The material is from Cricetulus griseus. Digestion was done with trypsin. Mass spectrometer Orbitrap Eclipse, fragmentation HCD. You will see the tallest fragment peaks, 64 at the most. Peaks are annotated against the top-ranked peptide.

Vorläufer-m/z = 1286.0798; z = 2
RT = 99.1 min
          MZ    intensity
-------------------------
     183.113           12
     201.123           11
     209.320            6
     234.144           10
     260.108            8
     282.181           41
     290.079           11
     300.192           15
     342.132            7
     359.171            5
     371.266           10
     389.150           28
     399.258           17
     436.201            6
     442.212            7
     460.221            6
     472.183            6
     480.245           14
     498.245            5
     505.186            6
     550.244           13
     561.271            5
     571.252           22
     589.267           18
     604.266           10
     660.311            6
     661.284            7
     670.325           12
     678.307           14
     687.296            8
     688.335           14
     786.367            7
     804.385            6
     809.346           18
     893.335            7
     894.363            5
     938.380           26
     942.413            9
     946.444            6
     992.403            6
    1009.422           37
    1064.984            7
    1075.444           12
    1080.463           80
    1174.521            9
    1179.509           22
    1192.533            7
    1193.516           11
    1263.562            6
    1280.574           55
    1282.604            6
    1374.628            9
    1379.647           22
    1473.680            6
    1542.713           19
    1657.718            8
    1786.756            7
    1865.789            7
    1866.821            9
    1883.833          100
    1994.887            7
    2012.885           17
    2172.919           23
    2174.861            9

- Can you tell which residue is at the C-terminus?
  K, that is, lysine.

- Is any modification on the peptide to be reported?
  Yes, this peptide has carbamidomethylation on C5.

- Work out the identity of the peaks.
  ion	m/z
b2-H2O	183.113
b2	201.123
y2	234.144
b3-H2O	282.181
int(C[+57.0215]E)	290.079
b3	300.192
int(VVC[+57.0215])	359.171
a4	371.266
int(VC[+57.0215]E)	389.150
b4	399.258
y4	436.201
int(TVVC[+57.0215])	460.221
y5	550.244
y6-NH3	661.284
b6-H2O	670.325
y6	678.307
b6	688.335
y7	809.346
y8	938.380
y17 2+	942.413
y9-NH3	992.403
y9	1009.422
y10	1080.463
b10-H2O	1174.521
y11	1179.509
b10	1192.533
y12-NH3	1263.562
y12	1280.574
b12-H2O	1374.628
y13	1379.647
b13-H2O	1473.680
y14	1542.713
y15	1657.718
y16	1786.756
y17-H2O	1865.789
y17-NH3	1866.821
y17	1883.833
y18-H2O	1994.887
y18	2012.885
y19	2172.919

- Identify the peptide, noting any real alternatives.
  VTVVC[+57.0215]EPEDYVTVAAEMQNSDSK
Assignment confidence: 0.99
Other candidates: none

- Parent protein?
  Bifunctional purine biosynthesis protein ATIC (Atic, G3I1V4), residues 142 to 164.

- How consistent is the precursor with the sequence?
  m/z calculated: 1286.0831. Resulting error: -2.6 ppm.

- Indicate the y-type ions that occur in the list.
  y2, y4, y5, y6, y7, y8, y9, y10, y11, y12, y13, y14, y15, y16, y17, y18 and y19.